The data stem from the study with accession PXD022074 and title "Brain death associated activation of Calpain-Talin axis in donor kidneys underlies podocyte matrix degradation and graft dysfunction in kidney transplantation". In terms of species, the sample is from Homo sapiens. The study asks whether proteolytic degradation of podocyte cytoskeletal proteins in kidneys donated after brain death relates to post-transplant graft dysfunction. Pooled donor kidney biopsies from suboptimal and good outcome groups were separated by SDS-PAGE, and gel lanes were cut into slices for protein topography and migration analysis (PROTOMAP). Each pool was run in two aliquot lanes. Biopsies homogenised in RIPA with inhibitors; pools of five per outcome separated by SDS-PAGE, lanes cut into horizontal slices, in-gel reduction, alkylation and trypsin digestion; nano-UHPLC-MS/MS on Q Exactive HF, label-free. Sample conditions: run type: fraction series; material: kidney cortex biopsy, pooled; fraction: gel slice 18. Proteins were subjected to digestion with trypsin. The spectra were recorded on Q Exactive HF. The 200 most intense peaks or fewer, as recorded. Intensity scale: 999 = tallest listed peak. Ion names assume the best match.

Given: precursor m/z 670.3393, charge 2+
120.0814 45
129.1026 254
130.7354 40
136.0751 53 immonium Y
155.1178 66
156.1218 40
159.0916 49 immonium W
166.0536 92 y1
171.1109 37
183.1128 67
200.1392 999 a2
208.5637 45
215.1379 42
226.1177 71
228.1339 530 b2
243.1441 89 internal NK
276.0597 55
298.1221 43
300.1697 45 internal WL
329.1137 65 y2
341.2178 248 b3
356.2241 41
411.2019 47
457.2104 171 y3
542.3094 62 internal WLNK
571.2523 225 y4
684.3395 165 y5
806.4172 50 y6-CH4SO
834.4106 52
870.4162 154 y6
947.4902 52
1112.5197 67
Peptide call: NLIEWLNKYM[Oxidation]
Confidence: 99%
Next best: n/a
PTMs: oxidation on M10; Precursor mass error: -0.1 ppm; Cleavages seen: 8 of 9; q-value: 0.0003; Protein: Carboxymethylenebutenolidase homolog (CMBL, Q96DG6); Location: 236-245; Species: Homo sapiens; Residues the ladder does not order: N1-L2